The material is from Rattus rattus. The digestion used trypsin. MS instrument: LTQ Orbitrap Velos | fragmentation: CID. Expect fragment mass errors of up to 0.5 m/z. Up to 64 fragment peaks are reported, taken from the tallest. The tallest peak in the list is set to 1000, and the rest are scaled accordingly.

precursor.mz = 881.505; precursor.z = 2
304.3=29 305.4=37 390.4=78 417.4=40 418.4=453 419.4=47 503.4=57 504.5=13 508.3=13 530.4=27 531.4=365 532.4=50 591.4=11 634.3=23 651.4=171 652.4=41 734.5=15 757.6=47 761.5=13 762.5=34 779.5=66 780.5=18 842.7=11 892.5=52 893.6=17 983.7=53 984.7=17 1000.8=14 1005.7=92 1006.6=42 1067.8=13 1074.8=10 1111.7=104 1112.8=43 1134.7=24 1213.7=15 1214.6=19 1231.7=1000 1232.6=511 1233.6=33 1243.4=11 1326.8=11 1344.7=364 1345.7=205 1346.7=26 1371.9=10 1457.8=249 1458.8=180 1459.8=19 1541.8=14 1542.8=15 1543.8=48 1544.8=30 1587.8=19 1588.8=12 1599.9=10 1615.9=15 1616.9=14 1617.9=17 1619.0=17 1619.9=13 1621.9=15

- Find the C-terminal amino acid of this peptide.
  Arginine [R].

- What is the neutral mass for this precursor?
  1760.995 Da, calculated as (m/z − 1.00728) × 2.

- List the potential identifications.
  (+304.21)-LLPELLQPYSER
Reliability: 0.99
Could also be: nothing close

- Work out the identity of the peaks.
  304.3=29 [y2] 305.4=37 [?] 390.4=78 [a1] 417.4=40 [?] 418.4=453 [b1] 419.4=47 [b1 iso1] 503.4=57 [?] 504.5=13 [?] 508.3=13 [?] 530.4=27 [?] 531.4=365 [b2] 532.4=50 [b2 iso1] 591.4=11 [?] 634.3=23 [y5-17] 651.4=171 [y5] 652.4=41 [y5 iso1] 734.5=15 [?] 757.6=47 [b4] 761.5=13 [?] 762.5=34 [y6-17] 779.5=66 [y6] 780.5=18 [y6 iso1] 842.7=11 [?] 892.5=52 [y7] 893.6=17 [y7 iso1] 983.7=53 [b6] 984.7=17 [b6 iso1] 1000.8=14 [?] 1005.7=92 [y8] 1006.6=42 [y8 iso1] 1067.8=13 [?] 1074.8=10 [?] 1111.7=104 [b7] 1112.8=43 [b7 iso1] 1134.7=24 [y9] 1213.7=15 [?] 1214.6=19 [?] 1231.7=1000 [y10] 1232.6=511 [y10 iso1] 1233.6=33 [?] 1243.4=11 [?] 1326.8=11 [?] 1344.7=364 [y11] 1345.7=205 [y11 iso1] 1346.7=26 [?] 1371.9=10 [b9] 1457.8=249 [?] 1458.8=180 [?] 1459.8=19 [?] 1541.8=14 [?] 1542.8=15 [?] 1543.8=48 [?] 1544.8=30 [?] 1587.8=19 [?] 1588.8=12 [?] 1599.9=10 [?] 1615.9=15 [?] 1616.9=14 [?] 1617.9=17 [?] 1619.0=17 [?] 1619.9=13 [?] 1621.9=15 [?]

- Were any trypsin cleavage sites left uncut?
  None present.

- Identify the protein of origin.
  Bifunctional coenzyme A synthase (Coasy, Q5XIA5, Rattus norvegicus), residues 235 to 246.

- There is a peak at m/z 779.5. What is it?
  It is y6 at m/z 779.5: the last 6 residues (QPYSER), charge 1+.